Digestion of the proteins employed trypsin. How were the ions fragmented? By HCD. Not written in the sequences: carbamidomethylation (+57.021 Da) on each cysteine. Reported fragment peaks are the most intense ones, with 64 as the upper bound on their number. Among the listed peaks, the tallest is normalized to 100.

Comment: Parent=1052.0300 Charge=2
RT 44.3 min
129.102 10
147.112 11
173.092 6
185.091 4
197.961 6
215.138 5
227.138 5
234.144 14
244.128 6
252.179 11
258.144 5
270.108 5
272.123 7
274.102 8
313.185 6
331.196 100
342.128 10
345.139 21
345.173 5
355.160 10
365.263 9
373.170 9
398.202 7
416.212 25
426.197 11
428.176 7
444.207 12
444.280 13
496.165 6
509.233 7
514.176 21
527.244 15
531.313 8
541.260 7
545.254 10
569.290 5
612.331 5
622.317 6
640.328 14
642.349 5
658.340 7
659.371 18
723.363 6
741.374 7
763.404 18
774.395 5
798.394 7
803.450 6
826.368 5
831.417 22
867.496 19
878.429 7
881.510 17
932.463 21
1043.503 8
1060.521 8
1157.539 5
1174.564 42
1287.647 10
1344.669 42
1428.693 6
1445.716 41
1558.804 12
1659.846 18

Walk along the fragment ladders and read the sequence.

The precursor at m/z 1052.0300 with charge 2+ has a neutral mass of 2102.045 Da.

y ions read from the C-terminal end; the starting point is water plus a proton (19.018):
y1 147.112: +128.094 = K
y2 234.144: +87.032 = S
y3 331.196: +97.052 = P
y4 444.280: +113.084 = L/I
y5 531.313: +87.033 = S
y6 659.371: +128.058 = Q
y7 774.395: +115.024 = D
y8 831.417: +57.022 = G
y9 932.463: +101.046 = T
y10 1060.521: +128.058 = Q
y11 1174.564: +114.043 = N
y12 1287.647: +113.083 = L/I
y13 1344.669: +57.022 = G
y14 1445.716: +101.047 = T
y15 1558.804: +113.088 = L/I
y16 1659.846: +101.042 = T
Between the last y ion and the whole peptide (MH+): 443.21 = a gap of unknown composition

The b series is read from the N-terminus and starts from a proton (1.007):
b2 173.092: +172.085 = a gap that may be A + T (this step gives no order)
b4 345.139: +172.047 = a gap that may be D + G (this step gives no order)
b5 444.207: +99.068 = V
b6 545.254: +101.047 = T
b7 658.340: +113.086 = L/I

Partial sequence: {172.085}{172.047}VTLTGLNQTGDQSLPSK. Read L as L or I.

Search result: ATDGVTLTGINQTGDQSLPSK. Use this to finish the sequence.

172.085 = AT (calculated 172.085)
172.047 = DG (calculated 172.048)
The whole peptide comes to 2102.049 Da, against 2102.045 measured.

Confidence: very strong, 99%
Matched peaks: y3 (331.196); y11 (1174.564); y13 (1344.669); y14 (1445.716); a5 (416.212); y8 (831.417); y9 (932.463); b4 (345.139); y16 (1659.846); y6 (659.371); b6-H2O (527.244); y2 (234.144); b7-H2O (640.328); y4 (444.280); y15 (1558.804); b5 (444.207); y1 (147.112); b5-H2O (426.197); y1-H2O (129.102); y12 (1287.647); b6 (545.254); TDGV internal (373.170); y10 (1060.521); TDG internal (274.102); y5 (531.313); b9-H2O (798.394); b8-H2O (741.374); DGV internal (272.123); b7 (658.340); y3-H2O (313.185); y14-NH3 (1428.693); b2 (173.092); y14^2+ (723.363); b3-H2O (270.108); y11-NH3 (1157.539); y7 (774.395); GVT internal (258.144); y6-NH3 (642.349); TL internal (215.138); PS internal (185.091)